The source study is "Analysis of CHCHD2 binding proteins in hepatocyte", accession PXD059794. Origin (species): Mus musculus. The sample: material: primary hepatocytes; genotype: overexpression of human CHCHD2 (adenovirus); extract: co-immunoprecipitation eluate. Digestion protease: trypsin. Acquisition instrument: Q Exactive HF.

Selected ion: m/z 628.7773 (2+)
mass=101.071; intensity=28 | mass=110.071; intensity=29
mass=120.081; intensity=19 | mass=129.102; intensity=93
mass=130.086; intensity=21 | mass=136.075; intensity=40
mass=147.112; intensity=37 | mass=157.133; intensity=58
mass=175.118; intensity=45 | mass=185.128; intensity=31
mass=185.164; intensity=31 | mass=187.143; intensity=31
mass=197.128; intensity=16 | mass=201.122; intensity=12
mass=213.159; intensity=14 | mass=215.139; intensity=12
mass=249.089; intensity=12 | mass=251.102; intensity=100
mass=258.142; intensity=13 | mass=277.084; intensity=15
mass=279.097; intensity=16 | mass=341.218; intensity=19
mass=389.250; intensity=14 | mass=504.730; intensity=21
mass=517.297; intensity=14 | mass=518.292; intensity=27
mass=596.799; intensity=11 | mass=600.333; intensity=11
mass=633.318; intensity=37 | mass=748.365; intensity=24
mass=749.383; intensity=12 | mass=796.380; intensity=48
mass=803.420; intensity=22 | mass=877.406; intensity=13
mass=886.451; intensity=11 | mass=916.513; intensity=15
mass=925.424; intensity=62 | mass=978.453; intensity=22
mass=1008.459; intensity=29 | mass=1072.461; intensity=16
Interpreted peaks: y1 +K 147.11; y6 748.37; y7 +E 877.41; y8 +T 978.45; b2 +DY 279.10; y1-H2O 129.10; y1-NH3 130.09; y2-NH3 258.14; a2 251.10; immonium Q 101.07; immonium Y 136.08
Top hit: DYTEMNDLQK, highly likely
Calculated monoisotopic mass: 1255.5391 Da
Precursor error: +0.8 ppm
Matched intensity: 37%
Backbone bonds with an ion: 4 of 9
Protein: Glutathione peroxidase 1 (Gpx1, P11352)
Position in protein: 53-62
Measured neutral mass: 1255.540 Da
Residues whose order the peaks leave open: D1-Y2, M5-Q9
Likely co-fragmented peptide: ALM(ox)EYDETLR, 2+, precursor 628.80. Ions: y1 175.12; b2 185.13; y3 389.25; y4 518.29; y5 633.32; y6 796.38; y7 925.42; y8 1072.46